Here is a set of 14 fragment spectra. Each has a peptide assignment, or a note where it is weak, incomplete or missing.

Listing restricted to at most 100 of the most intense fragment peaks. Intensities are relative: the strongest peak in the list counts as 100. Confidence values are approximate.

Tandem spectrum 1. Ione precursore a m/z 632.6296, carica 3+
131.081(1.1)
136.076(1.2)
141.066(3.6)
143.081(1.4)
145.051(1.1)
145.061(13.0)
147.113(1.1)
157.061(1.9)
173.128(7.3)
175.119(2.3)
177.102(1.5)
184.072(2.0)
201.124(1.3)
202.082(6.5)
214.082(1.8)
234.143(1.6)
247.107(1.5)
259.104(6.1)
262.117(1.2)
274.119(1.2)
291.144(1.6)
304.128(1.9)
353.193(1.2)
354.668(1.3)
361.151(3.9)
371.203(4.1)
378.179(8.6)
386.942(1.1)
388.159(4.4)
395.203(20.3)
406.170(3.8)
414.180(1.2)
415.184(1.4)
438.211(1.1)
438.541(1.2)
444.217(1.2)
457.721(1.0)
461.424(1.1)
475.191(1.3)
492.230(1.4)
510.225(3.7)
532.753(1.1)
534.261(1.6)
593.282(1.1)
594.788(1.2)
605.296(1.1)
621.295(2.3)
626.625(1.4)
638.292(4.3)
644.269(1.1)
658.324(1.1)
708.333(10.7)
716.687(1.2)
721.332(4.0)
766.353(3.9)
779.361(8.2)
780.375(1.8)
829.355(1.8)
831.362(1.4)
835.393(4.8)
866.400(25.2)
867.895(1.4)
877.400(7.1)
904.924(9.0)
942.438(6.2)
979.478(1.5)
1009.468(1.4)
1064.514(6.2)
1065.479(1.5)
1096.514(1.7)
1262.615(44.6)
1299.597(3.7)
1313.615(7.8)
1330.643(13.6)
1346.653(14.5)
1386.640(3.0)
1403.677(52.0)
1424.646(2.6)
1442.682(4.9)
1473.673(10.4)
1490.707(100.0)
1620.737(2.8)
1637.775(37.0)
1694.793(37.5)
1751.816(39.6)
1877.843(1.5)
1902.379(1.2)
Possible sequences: not identified

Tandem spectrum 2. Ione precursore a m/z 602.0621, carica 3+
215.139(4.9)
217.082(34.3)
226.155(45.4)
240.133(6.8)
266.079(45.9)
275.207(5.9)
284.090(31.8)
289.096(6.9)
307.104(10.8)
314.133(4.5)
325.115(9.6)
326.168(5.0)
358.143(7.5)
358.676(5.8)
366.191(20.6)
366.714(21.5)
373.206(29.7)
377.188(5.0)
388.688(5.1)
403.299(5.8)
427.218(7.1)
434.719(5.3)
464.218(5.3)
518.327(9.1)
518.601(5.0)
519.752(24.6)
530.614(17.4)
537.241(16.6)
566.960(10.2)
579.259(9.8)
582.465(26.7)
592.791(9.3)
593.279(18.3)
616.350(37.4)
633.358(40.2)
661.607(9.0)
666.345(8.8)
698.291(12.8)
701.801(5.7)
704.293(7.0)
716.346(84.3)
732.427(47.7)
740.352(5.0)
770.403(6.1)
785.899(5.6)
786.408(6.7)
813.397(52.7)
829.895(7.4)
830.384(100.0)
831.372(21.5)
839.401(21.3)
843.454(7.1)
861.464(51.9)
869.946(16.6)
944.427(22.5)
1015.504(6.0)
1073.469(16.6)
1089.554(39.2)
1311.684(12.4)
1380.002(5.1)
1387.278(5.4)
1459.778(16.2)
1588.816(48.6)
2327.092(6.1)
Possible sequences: no confident match

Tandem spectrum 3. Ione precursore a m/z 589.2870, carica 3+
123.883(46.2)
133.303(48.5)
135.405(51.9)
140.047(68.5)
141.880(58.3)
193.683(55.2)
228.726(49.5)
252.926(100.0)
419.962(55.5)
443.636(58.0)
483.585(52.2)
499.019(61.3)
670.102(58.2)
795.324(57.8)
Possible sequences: no peptide assigned

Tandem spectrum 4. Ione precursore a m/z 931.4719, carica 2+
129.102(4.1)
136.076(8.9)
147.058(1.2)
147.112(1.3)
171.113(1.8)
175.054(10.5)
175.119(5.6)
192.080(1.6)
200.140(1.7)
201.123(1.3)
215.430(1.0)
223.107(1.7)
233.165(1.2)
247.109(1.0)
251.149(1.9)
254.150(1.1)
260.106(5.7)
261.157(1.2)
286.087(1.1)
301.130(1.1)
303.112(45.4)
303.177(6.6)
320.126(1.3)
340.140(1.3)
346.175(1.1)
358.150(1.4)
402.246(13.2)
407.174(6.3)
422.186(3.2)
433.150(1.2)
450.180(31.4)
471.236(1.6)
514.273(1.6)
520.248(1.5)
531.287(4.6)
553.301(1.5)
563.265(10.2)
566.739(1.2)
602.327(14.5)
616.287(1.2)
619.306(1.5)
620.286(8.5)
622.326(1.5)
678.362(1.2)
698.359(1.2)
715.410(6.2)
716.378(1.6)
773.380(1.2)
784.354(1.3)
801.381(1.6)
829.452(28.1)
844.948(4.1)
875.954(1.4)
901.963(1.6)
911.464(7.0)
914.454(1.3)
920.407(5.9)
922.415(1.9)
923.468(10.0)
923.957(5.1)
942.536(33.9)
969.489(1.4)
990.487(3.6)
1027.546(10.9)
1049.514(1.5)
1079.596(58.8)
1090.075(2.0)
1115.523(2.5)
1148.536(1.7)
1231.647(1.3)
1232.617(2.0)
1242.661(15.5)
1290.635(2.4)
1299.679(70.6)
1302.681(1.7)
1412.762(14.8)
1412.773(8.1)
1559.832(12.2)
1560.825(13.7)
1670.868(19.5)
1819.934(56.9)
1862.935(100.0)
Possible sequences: not identified

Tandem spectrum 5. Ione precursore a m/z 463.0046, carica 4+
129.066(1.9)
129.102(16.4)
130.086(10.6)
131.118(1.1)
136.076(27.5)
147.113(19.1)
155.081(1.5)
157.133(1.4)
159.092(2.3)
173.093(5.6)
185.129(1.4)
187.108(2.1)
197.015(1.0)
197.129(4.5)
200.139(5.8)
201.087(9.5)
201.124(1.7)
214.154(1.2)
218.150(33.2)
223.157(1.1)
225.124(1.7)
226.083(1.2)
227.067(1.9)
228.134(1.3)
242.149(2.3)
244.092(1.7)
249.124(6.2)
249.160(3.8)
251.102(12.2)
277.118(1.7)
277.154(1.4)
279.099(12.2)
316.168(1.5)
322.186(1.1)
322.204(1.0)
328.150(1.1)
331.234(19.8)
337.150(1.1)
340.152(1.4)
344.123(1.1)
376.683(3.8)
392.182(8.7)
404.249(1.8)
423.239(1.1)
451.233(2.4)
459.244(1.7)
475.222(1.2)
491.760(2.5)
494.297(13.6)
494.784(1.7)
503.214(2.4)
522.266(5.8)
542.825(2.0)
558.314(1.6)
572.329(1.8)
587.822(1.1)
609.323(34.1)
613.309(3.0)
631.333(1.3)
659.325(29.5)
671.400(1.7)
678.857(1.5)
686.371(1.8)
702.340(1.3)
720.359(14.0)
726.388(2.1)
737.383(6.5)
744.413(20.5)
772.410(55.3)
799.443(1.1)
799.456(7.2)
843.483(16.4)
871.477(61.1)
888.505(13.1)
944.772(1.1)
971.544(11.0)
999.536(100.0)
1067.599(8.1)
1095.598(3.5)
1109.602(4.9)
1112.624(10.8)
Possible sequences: no confident match

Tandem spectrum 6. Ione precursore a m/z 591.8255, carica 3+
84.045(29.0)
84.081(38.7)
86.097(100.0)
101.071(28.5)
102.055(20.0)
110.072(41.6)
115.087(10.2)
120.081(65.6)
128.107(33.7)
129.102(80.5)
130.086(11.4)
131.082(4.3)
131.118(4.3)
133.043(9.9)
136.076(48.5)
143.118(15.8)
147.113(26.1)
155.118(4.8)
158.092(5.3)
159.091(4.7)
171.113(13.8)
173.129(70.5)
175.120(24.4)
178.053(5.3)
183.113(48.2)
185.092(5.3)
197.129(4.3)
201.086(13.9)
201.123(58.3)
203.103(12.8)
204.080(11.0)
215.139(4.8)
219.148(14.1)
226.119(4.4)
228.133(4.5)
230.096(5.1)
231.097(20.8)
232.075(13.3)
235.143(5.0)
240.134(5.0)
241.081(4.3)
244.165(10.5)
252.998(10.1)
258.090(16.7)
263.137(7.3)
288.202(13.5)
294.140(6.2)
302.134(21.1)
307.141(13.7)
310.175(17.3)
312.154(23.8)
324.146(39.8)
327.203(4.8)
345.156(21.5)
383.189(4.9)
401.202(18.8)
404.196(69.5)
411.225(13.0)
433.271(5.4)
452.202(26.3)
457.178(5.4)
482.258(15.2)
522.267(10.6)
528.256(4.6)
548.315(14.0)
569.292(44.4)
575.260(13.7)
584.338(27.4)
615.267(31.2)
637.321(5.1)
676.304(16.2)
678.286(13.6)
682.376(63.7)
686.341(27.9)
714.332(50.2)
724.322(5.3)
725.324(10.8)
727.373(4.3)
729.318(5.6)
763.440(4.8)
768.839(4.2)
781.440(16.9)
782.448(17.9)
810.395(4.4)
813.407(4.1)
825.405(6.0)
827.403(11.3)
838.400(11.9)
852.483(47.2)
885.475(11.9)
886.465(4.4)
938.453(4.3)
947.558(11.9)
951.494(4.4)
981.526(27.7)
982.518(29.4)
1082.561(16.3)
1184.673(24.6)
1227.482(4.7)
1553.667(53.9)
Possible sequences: no peptide assigned

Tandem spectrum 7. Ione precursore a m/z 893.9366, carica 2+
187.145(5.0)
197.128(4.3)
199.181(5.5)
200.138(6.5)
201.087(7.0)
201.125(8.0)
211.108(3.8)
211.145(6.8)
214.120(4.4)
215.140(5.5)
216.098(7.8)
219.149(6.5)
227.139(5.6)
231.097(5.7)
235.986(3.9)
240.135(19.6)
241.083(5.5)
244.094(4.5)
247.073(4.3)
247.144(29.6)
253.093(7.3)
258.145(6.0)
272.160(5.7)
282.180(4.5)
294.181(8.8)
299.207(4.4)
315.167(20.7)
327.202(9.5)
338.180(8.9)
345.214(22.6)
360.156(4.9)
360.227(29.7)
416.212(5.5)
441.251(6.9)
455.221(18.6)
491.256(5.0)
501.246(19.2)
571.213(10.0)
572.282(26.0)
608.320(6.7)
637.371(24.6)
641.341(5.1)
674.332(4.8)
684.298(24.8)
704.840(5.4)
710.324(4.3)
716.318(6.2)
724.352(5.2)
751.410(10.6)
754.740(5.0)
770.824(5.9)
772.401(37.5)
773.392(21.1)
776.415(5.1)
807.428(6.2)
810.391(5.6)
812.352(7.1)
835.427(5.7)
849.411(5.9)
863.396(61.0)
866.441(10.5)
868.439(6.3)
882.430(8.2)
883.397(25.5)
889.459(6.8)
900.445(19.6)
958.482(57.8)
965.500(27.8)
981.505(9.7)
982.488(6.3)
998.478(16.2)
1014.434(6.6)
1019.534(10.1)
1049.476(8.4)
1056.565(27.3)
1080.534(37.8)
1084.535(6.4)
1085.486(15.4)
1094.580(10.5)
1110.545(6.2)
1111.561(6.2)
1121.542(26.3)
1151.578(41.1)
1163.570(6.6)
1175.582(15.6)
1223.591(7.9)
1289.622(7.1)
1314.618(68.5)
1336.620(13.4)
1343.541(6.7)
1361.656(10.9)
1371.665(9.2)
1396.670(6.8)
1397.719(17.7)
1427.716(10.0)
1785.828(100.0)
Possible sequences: not identified

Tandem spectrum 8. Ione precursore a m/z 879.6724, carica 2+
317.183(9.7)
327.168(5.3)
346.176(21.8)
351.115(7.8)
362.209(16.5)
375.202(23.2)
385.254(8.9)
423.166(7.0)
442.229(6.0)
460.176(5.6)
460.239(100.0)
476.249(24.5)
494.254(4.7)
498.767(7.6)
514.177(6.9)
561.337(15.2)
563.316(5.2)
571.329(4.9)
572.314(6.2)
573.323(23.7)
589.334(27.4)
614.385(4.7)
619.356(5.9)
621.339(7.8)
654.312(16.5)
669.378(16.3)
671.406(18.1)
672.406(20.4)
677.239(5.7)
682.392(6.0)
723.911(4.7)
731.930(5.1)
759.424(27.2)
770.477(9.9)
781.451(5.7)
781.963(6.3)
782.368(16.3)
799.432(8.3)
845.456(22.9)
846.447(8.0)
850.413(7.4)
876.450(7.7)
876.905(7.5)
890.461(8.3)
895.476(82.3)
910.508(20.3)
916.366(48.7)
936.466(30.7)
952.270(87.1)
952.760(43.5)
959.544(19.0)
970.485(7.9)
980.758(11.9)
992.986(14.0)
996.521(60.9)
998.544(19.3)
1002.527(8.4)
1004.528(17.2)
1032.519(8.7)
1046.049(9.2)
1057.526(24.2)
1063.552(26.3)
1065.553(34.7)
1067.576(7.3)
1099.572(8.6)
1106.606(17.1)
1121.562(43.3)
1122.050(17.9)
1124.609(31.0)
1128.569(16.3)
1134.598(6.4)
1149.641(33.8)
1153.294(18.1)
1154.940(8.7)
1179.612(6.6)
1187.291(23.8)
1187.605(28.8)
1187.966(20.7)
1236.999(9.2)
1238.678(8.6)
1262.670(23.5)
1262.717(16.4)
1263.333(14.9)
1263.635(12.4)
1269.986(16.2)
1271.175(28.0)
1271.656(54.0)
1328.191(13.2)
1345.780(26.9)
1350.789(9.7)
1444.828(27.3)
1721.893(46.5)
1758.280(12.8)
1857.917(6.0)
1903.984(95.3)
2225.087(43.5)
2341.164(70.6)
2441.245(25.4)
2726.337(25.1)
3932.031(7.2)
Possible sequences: no confident match

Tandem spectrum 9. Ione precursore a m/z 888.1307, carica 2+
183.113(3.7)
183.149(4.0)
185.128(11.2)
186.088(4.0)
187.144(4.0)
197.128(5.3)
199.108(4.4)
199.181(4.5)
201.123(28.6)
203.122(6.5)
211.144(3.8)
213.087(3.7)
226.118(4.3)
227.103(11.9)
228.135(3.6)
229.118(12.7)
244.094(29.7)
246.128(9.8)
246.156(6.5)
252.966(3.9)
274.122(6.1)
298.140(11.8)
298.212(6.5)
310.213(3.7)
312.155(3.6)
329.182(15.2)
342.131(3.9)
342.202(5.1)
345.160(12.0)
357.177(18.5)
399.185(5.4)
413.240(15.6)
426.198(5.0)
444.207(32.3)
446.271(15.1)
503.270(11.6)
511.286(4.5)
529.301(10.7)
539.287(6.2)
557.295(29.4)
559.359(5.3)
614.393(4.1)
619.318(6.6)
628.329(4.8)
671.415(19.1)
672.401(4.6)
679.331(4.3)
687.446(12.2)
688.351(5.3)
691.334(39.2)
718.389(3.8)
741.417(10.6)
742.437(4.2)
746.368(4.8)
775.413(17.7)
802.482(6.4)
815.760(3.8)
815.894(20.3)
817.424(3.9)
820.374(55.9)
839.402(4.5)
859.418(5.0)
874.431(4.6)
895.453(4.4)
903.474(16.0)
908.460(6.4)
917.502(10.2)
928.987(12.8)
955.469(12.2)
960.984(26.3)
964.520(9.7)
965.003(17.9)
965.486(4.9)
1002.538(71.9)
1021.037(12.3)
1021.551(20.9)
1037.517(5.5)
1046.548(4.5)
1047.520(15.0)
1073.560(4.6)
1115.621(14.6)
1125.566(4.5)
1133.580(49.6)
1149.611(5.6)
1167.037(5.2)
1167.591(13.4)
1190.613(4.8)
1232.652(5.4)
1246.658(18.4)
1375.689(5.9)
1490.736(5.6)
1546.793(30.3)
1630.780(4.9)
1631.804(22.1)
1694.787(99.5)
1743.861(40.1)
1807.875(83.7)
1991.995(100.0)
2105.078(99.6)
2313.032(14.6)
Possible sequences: none found

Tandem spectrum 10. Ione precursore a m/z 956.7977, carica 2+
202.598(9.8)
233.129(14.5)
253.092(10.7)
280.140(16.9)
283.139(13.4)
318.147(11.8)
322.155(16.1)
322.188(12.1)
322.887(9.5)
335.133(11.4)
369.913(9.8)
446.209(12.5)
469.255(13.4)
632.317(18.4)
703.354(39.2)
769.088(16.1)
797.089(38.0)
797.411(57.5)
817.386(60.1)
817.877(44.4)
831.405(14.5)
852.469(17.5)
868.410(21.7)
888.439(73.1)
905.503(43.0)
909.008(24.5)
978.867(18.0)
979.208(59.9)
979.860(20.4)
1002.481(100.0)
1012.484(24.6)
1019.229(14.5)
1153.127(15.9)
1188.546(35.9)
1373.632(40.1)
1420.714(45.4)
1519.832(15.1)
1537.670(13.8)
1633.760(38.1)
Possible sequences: unidentified

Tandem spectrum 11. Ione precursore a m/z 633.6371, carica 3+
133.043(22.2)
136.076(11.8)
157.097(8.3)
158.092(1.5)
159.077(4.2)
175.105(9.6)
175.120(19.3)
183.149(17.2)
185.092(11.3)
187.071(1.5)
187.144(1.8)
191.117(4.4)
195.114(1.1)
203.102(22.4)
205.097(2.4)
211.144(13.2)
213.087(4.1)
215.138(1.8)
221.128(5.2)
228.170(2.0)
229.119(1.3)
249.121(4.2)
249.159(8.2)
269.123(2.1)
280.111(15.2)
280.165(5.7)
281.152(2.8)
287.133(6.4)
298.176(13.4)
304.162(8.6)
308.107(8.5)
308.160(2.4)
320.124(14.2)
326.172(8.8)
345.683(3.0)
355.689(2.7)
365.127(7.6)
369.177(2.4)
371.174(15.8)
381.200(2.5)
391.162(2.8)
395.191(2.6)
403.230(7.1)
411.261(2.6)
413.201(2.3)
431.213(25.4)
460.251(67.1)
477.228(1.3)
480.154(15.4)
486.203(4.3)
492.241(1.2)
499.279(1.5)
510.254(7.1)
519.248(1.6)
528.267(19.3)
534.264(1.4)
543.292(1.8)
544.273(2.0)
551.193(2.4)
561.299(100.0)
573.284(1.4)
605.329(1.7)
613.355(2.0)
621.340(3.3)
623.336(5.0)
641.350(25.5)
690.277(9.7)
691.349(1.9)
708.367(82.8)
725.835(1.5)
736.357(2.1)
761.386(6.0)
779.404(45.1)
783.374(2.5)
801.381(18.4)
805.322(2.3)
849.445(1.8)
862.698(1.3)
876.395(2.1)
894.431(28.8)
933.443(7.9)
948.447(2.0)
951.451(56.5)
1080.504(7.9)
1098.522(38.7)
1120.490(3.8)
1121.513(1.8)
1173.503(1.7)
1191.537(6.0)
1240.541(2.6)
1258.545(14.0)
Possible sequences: none found

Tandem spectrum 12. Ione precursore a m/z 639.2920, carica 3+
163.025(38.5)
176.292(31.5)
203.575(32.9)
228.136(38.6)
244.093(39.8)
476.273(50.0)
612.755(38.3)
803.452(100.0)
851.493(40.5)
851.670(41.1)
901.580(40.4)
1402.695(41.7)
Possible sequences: unassigned

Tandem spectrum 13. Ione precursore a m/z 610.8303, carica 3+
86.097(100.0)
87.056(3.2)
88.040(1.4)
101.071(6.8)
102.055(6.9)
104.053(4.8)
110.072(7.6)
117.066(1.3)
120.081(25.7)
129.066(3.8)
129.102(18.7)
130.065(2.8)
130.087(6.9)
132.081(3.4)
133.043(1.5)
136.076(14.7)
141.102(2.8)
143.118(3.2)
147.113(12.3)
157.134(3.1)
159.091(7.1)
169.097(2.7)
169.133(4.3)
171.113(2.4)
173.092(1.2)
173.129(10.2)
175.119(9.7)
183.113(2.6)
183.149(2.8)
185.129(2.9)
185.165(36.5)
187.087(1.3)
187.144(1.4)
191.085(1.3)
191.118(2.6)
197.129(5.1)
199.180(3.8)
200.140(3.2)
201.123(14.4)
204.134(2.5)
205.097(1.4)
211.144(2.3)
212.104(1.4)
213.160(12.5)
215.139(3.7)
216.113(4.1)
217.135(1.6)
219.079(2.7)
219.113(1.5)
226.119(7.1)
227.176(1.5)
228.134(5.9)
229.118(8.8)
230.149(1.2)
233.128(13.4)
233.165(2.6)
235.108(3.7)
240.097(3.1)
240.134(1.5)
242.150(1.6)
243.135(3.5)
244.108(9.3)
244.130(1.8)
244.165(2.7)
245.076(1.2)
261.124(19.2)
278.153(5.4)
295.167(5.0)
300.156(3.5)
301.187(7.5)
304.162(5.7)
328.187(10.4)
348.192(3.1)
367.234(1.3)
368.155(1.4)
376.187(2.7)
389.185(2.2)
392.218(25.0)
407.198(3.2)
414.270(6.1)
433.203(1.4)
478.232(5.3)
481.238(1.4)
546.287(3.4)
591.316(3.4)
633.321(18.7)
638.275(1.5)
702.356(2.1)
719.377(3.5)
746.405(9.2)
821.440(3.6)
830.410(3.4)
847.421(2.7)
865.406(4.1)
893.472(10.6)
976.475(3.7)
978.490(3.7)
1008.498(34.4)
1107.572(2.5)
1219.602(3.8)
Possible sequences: none found

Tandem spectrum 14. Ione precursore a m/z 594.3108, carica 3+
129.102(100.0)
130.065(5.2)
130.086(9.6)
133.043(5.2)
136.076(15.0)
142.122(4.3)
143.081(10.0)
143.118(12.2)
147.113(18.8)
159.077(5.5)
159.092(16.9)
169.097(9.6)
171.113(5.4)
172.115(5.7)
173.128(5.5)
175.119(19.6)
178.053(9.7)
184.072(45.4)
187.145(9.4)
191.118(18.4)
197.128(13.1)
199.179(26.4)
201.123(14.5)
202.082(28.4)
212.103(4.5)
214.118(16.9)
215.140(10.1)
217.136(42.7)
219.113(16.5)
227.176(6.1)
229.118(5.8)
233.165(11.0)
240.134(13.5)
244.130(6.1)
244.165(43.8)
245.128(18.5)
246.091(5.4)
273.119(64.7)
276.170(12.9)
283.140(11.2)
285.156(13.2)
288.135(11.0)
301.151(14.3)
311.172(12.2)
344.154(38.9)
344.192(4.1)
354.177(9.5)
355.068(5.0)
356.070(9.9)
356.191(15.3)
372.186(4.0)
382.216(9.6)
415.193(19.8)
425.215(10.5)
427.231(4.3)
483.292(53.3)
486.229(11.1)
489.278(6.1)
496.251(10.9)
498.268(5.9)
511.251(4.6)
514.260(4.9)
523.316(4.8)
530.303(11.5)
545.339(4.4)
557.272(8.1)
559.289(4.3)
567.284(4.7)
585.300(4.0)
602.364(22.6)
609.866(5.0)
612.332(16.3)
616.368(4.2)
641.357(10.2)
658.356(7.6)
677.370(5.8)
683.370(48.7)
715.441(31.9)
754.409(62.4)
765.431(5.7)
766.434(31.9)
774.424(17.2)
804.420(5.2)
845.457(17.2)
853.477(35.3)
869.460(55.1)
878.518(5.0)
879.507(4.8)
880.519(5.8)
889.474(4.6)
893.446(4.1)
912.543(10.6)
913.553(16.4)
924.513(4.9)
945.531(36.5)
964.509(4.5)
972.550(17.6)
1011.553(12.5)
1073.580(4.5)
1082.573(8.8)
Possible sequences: not identified

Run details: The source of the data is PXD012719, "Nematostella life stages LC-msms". This sample is of Nematostella vectensis origin. Proteins were cut into peptides with trypsin. The peptides were measured on Q Exactive. The software merged each recognised isotope cluster into one peak at charge 1.